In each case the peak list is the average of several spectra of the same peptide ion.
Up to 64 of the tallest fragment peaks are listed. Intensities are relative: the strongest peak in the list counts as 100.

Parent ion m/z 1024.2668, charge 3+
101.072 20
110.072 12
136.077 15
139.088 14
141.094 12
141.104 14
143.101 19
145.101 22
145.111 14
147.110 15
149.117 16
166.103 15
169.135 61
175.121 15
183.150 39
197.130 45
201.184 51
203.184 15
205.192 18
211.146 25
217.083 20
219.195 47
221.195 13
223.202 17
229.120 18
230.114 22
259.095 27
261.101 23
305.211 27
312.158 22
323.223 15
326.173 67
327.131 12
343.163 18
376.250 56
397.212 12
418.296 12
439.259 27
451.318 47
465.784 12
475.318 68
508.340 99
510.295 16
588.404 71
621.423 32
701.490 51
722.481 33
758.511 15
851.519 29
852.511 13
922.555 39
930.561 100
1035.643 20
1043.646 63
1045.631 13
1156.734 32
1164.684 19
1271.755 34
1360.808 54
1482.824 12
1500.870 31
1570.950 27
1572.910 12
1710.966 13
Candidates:
1. [iTRAQ8plex]-AVLLGGDILDTQPLPVELAETLGK[iTRAQ8plex], 0.99
Modifications: an iTRAQ 8-plex tag on the N-terminus and an iTRAQ 8-plex tag on K24; Elemental formula: C125[13C]14H236N32[15N]2O42; Share of listed intensity explained: 72%; Bonds covered: 19 of 23; Protein's organism: Escherichia coli; Residues the ladder does not order: G6-D7, T11-Q12, P13-L14, P15-V16
Assigned peaks: 101.07 (imm. Q) | 169.14 (int(PV-CO)) | 183.15 (int(PL-CO)) | 197.13 (int(PV)) | 211.15 (int(PL)) | 217.08 (int(DT)) | 229.12 (int(DI)) | 230.11 (int(TQ)) | 305.21 (tag ion) | 326.17 (int(PVE)) | 343.16 (int(LGGD)) | 376.25 (b1) | 439.26 (int(LPVE)) | 451.32 (y1) | 475.32 (b2) | 508.34 (y2) | 510.30 (int(PVELA)) | 588.40 (b3) | 621.42 (y3) | 701.49 (b4) | 722.48 (y4) | 758.51 (b5) | 851.52 (y5) | 852.51 (y5 M+1) | 922.56 (y6) | 930.56 (b7) | 1035.64 (y7) | 1043.65 (b8) | 1156.73 (b9) | 1164.68 (y8) | 1271.76 (b10) | 1360.81 (y10) | 1500.87 (b12) | 1570.95 (y12)

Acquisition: Taxon: Escherichia coli. How were the ions fragmented? By HCD.